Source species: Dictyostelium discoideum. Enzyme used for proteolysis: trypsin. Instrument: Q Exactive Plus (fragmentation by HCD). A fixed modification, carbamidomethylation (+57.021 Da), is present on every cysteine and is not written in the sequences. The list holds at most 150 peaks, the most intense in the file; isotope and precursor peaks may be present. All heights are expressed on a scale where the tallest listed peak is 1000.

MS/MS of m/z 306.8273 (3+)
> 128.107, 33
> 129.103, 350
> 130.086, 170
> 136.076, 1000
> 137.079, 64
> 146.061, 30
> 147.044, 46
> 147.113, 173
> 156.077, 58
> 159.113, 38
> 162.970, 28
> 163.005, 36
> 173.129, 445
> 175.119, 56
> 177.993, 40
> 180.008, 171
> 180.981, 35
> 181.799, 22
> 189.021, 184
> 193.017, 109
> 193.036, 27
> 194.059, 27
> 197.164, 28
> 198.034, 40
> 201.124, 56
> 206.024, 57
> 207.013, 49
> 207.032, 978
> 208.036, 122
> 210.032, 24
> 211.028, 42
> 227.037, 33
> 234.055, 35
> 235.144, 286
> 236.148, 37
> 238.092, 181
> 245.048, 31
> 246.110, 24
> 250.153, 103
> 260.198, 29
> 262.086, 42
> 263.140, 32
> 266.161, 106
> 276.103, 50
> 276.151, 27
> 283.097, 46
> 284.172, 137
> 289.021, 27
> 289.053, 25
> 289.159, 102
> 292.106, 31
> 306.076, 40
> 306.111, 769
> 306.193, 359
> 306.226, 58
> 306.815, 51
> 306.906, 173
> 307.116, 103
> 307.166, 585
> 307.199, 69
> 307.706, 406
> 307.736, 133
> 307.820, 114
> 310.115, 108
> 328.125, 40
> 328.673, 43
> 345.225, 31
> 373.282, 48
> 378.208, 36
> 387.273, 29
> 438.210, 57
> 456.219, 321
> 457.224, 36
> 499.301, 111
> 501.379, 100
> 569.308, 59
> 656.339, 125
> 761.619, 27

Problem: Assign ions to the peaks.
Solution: y1 +K = 147.113 | y2 +H = 284.172 | y4 +GD = 456.219 | y5 +I = 569.308 | y6 +S = 656.339 | y6²⁺ = 328.673 | y7²⁺ +V = 378.208 | b2 +YV = 263.140 | y1-H2O = 129.103 | y1-NH3 = 130.086 | y2-H2O = 266.161 | y4-H2O = 438.210 | y5-H2O²⁺ = 276.151 | a2 = 235.144 | int GDH = 310.115 | imm Y = 136.076 | imm Y M+1 = 137.079 | a2 M+1 = 236.148 | y4 M+1 = 457.224

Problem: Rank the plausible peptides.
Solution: YVSIGDHK (confident)

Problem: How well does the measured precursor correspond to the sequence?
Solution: With a calculated m/z of 306.8275, the error comes to -0.7 ppm.

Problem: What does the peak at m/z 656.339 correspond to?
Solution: Peak m/z 656.339 -> y6: the last 6 residues (SIGDHK), charge 1+.

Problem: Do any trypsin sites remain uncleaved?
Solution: There are none.

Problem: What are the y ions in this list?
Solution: y1, y2, y4, y5, y6 and y7.